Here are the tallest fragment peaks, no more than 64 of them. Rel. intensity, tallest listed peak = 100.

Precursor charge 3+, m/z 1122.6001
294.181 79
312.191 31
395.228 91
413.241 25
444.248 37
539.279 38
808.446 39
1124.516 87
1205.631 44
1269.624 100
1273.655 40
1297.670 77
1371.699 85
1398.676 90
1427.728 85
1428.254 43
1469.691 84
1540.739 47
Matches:
* TPLTVLFGQAEILTLDLAAEGSNHATQASQIR (90%)
Molecular formula: C147H241N41O49 | Monoisotopic mass: 3364.7627 Da | Backbone bonds with an ion: 8 of 31 | Order not fixed by the main ion series: T1-L3, L6-F7, G8-L17, G21-R32
Peak labels:
294.181: b3-H2O
312.191: b3
395.228: b4-H2O
413.241: b4
1269.624: y12
1273.655: b25-NH3++
1297.670: y25++
1398.676: y13
1427.728: y27++
1469.691: y14
1540.739: y15

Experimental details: Enzymatic digestion was performed using trypsin. Fragmentation was carried out by HCD, with Q Exactive HF as the instrument.